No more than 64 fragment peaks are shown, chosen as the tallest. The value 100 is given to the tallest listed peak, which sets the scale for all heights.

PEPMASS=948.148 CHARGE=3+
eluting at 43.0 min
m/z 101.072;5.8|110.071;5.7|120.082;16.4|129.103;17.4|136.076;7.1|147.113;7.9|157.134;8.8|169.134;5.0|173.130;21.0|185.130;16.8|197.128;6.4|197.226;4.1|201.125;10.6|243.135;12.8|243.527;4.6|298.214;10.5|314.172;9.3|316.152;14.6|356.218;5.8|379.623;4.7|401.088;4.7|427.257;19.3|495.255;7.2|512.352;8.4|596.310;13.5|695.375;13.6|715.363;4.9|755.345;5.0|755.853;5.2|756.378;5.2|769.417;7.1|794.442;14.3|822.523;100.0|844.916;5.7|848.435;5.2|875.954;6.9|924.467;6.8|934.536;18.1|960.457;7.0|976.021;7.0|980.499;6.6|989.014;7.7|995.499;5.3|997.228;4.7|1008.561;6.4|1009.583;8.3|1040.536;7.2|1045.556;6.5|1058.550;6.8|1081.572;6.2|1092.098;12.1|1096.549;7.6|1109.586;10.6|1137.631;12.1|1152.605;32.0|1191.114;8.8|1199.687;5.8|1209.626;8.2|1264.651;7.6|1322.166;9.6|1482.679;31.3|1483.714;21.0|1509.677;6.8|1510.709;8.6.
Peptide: SLDFYQLQERDNPVETLVVTGGFSK
Confidence: good
Matched intensity: 29%
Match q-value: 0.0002
Precursor neutral mass: 2841.422 Da
Residues whose order the peaks leave open: S1-L2, F4-Q8, E9-N12, P13-V14, T16-L17, G21-S24
Identified fragments: y1 147.11 | y5 495.26 | y6 596.31 | y7 695.38 | y8 794.44 | y10 1008.56 | y11 1137.63 | y17^2 924.47 | b2 201.13 | b3 316.15 | b8 995.50 | b12 1509.68 | b12^2 755.35 | y1-H2O 129.10 | b14-NH3^2 844.92 | a2 173.13 | imm(Q) 101.07 | imm(F) 120.08 | imm(Y) 136.08 | b12^2 isotope 755.85

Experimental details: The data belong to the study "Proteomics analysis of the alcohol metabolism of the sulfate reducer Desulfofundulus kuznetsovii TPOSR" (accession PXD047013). Sample: Desulfofundulus sp. TPOSR. The sample: strain: TPOSR (DSM 110707); genome: GCF_011393055.1; material: cells; treatment: lactate (20 mM) as electron donor; time: mid-exponential phase. enzyme=trypsin. The peptide ions were fragmented by HCD; the mass spectrometer was Orbitrap Exploris 480.